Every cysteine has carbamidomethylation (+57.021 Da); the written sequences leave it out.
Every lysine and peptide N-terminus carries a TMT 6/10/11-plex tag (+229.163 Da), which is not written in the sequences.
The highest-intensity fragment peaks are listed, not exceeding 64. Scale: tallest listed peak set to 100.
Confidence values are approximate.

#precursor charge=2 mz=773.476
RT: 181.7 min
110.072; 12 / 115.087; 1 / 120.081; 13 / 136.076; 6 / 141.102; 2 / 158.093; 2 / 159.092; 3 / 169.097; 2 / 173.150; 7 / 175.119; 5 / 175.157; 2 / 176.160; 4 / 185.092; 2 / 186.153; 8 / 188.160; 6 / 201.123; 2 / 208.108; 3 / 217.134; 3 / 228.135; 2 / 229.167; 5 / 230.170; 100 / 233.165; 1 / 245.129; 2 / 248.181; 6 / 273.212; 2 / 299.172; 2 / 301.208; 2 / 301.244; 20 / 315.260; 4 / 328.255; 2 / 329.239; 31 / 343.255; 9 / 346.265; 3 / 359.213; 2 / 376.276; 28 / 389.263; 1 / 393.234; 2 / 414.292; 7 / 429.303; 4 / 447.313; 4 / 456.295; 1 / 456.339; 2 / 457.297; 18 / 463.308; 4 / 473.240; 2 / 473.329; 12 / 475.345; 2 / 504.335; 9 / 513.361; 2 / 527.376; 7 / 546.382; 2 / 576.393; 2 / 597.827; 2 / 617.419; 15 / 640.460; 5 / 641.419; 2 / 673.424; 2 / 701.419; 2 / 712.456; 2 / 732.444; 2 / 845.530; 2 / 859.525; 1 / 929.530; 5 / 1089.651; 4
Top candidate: VQPFLDLGAK
Confidence in the match: 99%
Chemical formula: C67[13C]8H122N14[15N]2O18
Explained intensity: 61%
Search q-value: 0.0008
Neutral mass: 1544.937 Da
Residues whose order the peaks leave open: P3-F4
Fragment annotation:
120.08  imm(F)
230.17  intact tag
301.24  a(1)
329.24  b(1)
376.28  y(1)
429.30  a(2)
447.31  y(2)
457.30  b(2)
473.24  PFLD internal
504.34  y(3)
617.42  y(4)
673.42  a(4)
701.42  b(4)
732.44  y(5)
845.53  y(6)
929.53  b(6)
1089.65  y(8)

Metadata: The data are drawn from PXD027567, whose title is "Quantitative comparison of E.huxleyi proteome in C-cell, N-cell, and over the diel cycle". The sample was obtained from Emiliania huxleyi. The proteins were cleaved with trypsin. Acquisition details: instrument Q Exactive HF, fragmentation HCD.